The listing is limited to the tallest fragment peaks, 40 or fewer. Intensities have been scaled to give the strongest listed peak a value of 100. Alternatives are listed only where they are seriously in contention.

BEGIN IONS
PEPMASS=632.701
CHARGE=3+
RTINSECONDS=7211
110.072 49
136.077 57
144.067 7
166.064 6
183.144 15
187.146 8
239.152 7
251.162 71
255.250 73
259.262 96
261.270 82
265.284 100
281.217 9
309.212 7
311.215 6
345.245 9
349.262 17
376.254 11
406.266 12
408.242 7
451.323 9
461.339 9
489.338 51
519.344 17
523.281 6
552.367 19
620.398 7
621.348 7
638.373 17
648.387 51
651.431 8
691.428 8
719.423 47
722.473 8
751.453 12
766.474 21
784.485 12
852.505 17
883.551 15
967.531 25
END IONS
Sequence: (+304.21)-TLEAPLDTINVHLR - 99%
Chemical formula: C78[13C]7H143N21[15N]2O25
Monoisotopic mass: 1895.0801 Da
Matched intensity: 26%
Bond coverage: 8 of 13
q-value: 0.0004
Observed mass: 1895.081 Da
Termini: one end was not made by the enzyme
Annotation:
638.37,y5
751.45,y6
852.51,y7
967.53,y8
406.27,b1
519.34,b2
648.39,b3
719.42,b4
621.35,y5-NH3
620.40,a3
691.43,a4
110.07,imm H

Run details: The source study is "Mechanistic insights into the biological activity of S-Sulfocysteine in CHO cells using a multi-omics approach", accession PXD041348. The material is from Cricetulus griseus. Sample details: run type: fraction series; strain: CHO-K1 GS; material: cells; extract: tryptic peptides, high pH reversed-phase fraction; fraction: fraction 3. Enzymatic digestion was performed using trypsin. Spectra from timsTOF Pro.